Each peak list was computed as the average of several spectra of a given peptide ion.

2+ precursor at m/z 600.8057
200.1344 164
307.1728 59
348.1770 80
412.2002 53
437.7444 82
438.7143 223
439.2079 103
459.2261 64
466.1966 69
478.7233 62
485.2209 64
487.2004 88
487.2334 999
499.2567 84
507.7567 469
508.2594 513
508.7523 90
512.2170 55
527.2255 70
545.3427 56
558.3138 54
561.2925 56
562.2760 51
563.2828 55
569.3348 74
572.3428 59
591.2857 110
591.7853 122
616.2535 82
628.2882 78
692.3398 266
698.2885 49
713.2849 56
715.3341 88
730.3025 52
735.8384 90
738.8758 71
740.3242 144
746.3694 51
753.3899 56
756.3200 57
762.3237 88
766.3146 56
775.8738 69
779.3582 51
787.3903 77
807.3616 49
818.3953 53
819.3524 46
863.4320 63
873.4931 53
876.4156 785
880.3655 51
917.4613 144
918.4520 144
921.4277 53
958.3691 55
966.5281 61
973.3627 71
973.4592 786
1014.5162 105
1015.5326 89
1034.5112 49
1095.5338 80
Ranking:
- NLPPSMVNNSK 0.99
Formula: C50H85N15O17S | Matched intensity: 45% | Residues the ladder does not order: N1-L2, V7-N8, N9-K11
Fragment matches: {"a2": 200.1344, "b3-H2O": 307.1728, "y3": 348.1770, "y8++": 438.7143, "y9-NH3++": 478.7233, "y9++": 487.2334, "y5": 561.2925, "precursor-H2O++": 591.7853, "y6": 692.3398, "y7-NH3": 762.3237, "y7": 779.3582, "y8": 876.4156, "y9": 973.4592}

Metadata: Taxon: Zea mays. Fragmented by CID.